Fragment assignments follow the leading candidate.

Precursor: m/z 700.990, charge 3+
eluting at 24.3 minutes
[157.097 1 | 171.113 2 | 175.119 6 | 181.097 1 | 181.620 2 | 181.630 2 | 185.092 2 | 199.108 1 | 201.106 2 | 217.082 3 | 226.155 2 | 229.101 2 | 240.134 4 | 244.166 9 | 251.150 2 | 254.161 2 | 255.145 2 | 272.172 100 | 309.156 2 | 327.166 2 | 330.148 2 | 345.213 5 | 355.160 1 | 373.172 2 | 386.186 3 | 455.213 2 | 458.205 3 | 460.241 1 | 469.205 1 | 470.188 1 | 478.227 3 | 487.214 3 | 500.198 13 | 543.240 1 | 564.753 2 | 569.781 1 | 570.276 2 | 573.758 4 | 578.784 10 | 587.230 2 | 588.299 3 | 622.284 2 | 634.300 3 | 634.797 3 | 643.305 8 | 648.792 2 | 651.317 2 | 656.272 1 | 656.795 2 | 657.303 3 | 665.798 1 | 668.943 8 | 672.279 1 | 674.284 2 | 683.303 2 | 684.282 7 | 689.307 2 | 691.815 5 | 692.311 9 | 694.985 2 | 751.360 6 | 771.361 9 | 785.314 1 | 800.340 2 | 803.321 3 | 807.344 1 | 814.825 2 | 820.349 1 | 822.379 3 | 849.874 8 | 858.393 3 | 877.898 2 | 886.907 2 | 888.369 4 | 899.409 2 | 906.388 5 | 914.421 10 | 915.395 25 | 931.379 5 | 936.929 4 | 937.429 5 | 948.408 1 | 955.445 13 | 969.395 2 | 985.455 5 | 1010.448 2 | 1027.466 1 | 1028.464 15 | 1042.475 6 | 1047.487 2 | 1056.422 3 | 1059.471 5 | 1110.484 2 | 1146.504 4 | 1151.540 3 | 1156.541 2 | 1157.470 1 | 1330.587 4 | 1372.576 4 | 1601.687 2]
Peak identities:
157.097: internal SP-CO
171.113: internal PT-CO
175.119: y_1
181.097: internal PT-H2O
185.092: internal SP
199.108: internal PT
201.106: a_2
217.082: internal SE
229.101: b_2
254.161: y_2-H2O
255.145: y_2-NH3
272.172: y_2
309.156: internal PTQ-H2O
327.166: internal PTQ
330.148: b_3
386.186: y_7++
458.205: b_4
478.227: y_9++
500.198: internal PSAED
543.240: internal PTQSE
564.753: b_10-H2O++
573.758: b_10++
622.284: b_11++
656.272: b_6-H2O
656.795: b_12-H2O++
657.303: y_18+++
665.798: b_12++
672.279: internal PTQSEE
674.284: b_6
694.985: precursor-H2O+++
771.361: y_7
785.314: b_7-H2O
803.321: b_7
822.379: y_15++
858.393: y_8
877.898: y_16-NH3++
906.388: b_17-H2O++
915.395: b_17++
931.379: b_8
936.929: y_17++
937.429: y_9-H2O
955.445: y_9
985.455: y_18++
1042.475: y_10
1059.471: b_9
1146.504: b_10
1330.587: b_12
Matches:
#1 MPTQSEEQKSPSPSAEDPR | 0.99
Modifications: none | Calculated mass: 2099.9430 Da | Share of listed intensity explained: 60% | Bonds covered: 13 of 18 | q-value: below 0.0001 | Order not fixed by the main ion series: S5-E6, P13-D17

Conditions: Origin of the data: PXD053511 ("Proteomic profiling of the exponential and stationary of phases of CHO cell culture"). Biological source: Cricetulus griseus. Sample conditions: strain: CHO-K1GS (non-antibody producing); material: cell pellet; medium: CD FortiCHO with 4 mM L-glutamine; treatment: cycloheximide before harvest; dose: 100 µg/ml for 5 min; time: 96 h (exponential phase). Digestion enzyme: trypsin. MS instrument: Orbitrap Eclipse | fragmentation: HCD.